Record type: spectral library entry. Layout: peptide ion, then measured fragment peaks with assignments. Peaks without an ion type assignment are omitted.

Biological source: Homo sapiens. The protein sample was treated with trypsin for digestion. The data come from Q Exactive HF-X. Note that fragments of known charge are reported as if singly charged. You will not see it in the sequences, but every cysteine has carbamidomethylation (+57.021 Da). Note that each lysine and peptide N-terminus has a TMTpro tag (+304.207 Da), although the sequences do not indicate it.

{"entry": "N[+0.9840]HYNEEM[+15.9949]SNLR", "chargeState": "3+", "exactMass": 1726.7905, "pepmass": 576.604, "mass_to_charge": [110.0717, 112.0874, 136.0759, 158.0926, 175.1192, 202.0824, 216.0979, 226.0826, 228.1343, 244.0933, 271.1766, 273.1349, 278.1140, 288.2031, 301.1295, 373.1362, 385.2198, 402.2460, 408.7025, 409.1951, 420.2416, 471.2678, 472.2511, 473.7156, 482.2279, 489.2781, 529.3058, 539.2903, 546.7512, 557.3007, 572.3154, 636.3143, 692.3682, 701.3578, 720.3641, 765.3555, 830.4006, 834.4074, 876.3884, 894.4000, 944.4431, 990.4349, 1008.4445, 1107.5070, 1171.5101], "abundance": [544, 19, 1000, 34, 158, 12, 12, 20, 14, 27, 19, 23, 31, 39, 33, 20, 31, 55, 20, 11, 550, 21, 15, 11, 82, 118, 460, 46, 38, 841, 222, 37, 24, 192, 103, 33, 213, 159, 19, 32, 320, 11, 41, 132, 14], "label": ["imm(H)", "imm(R-NH3)", "imm(Y)", "y1-NH3", "y1", "int(SN)", "int(NE-CO)", "int(NE-H2O)", "int(NL)", "int(NE)", "y2-NH3", "int(HY-CO)", "int(YN)", "y2", "int(HY)", "int(NEE)", "y3-NH3", "y3", "b4-H2O²⁺", "b4-NH3²⁺", "b1", "y4-H2O", "y4-NH3", "b5-NH3²⁺", "b5²⁺", "y4", "a2", "b2-H2O", "b6²⁺", "b2", "y5-CH4SO", "y5", "a3", "y6-CH4SO", "b3", "y6", "y7-CH4SO", "b4", "y7-H2O", "y7", "y8-CH4SO", "y8-H2O", "y8", "y9-CH4SO", "y9"]}
Conf.: 0.99